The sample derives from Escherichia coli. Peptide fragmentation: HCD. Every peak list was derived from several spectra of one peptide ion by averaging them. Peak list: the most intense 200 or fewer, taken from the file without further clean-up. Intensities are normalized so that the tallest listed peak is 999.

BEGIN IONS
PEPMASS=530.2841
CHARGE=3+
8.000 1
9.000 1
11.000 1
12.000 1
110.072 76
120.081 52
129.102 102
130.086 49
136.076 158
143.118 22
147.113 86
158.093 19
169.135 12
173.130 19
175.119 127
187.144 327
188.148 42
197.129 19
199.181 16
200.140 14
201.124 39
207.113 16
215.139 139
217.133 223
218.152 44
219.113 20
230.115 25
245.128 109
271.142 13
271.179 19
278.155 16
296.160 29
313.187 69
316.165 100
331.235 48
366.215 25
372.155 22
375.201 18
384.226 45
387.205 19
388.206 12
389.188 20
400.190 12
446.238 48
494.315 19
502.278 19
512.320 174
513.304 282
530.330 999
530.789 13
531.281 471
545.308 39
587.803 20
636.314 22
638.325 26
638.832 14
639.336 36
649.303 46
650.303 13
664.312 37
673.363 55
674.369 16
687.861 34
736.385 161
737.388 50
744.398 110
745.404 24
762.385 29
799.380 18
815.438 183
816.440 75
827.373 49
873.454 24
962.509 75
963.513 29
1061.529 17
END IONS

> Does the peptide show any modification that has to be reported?
Modifications to report: none.

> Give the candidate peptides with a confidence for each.
TLVTLGMHPHQAQR (confidence 99%)

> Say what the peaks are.
y1: 175.119
y4: 502.278
y5: 639.336
y6: 736.385
y7: 873.454
y9: 1061.529
y10^2: 587.803
y11^2: 638.325
y12^2: 687.861
y13^2: 744.398
b2: 215.139
y1-17: 158.093
b2-18: 197.129
a2: 187.144
imm(H): 110.072
a2 13C: 188.148
y11^2 13C: 638.832
y6 13C: 737.388

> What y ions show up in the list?
y1, y4, y5, y6, y7, y9, y10, y11, y12 and y13.

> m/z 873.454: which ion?
The peak at m/z 873.454 comes from y7, that is, the last 7 residues (HPHQAQR), charge 1+.

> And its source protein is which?
Glutathione-regulated potassium-efflux system protein KefB (kefB, P45522), residues 530 to 543.

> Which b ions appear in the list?
b2.